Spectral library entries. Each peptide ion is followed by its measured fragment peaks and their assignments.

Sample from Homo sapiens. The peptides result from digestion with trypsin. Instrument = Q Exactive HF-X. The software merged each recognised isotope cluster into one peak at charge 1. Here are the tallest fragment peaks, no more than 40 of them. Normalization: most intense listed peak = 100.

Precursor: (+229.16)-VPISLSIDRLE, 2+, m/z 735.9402
110.071 17
120.081 11
133.043 3
136.076 9
173.150 8
175.119 5
183.149 6
186.153 4
199.108 4
211.144 3
227.102 9
229.167 3
230.170 100 whole tag
248.181 10
298.176 3 internal PIS
301.244 45 a1
329.239 46 b1
376.275 20
417.245 17 y3
447.313 10
480.282 3
488.769 3
522.276 5
555.335 3
560.396 5
593.303 3
626.408 3 b4
635.361 9
661.443 3
748.444 5
821.475 3
826.522 3 b6
862.487 6
882.505 4
932.504 7 y8
976.530 8
1142.641 56 y10
1210.735 8 b9
1241.708 3
1315.757 19
Conf.: 0.99

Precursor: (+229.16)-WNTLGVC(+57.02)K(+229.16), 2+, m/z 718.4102
101.071 6
110.071 9
120.081 10
136.076 11
173.150 7
175.119 23
212.103 10
230.170 100 whole tag
274.187 49
329.236 7
331.218 6
358.229 9
376.276 22 y1
388.254 8 a1
402.256 7
416.249 12 b1
429.266 9
516.298 28
530.292 9 b2
536.306 15 y2
603.342 9 a3
604.342 21
631.341 10 b3
690.390 8
692.396 17 y4
727.394 51 b4-NH3
801.444 10 b5
805.479 8 y5
830.541 18
840.478 20
900.515 7 b6
988.542 7
1020.571 9 y7
1262.669 7
1277.687 7
1279.689 39
1435.811 75 precursor
1632.961 8
1817.083 9
1930.167 7
Conf.: 0.99